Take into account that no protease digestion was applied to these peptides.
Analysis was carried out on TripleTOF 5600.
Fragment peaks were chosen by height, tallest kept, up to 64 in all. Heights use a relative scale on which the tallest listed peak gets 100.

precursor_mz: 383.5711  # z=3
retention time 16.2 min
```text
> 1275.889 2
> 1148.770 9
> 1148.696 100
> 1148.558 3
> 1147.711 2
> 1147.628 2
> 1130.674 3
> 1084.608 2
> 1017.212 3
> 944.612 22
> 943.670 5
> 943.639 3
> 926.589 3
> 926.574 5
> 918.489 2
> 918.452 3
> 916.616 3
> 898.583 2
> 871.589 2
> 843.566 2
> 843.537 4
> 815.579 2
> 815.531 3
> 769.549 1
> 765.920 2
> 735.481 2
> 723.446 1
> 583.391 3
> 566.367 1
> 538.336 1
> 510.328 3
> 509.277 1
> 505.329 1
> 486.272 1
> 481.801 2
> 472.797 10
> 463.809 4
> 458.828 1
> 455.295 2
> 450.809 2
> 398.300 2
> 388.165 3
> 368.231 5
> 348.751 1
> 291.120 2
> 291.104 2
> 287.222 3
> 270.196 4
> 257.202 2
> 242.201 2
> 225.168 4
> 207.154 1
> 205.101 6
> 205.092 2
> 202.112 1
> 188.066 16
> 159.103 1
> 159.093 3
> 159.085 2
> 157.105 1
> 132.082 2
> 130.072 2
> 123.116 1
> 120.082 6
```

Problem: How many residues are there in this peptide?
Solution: 9 residues in total.

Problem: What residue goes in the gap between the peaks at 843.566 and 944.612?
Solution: A residue mass of 101.048, that of threonine (T), matches the observed gap of 101.046.

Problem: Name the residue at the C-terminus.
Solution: Tryptophan, symbol W.

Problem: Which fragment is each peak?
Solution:
precursor: 1148.70
b8: 944.61
b8++: 472.80
Imm-F: 120.08
y1: 205.10
b8-H2O++: 463.81
b2: 270.20
a8: 916.62
b5: 583.39
Imm-W: 159.09
b8-H2O: 926.59
a7: 815.58
b4: 455.30
a2: 242.20
b3: 398.30
b7: 843.57
b5-NH3: 566.37
b6++: 348.75

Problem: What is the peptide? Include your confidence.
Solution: {"RIKGKLFTW": 0.99}

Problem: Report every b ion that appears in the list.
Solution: b2, b3, b4, b5, b6, b7 and b8.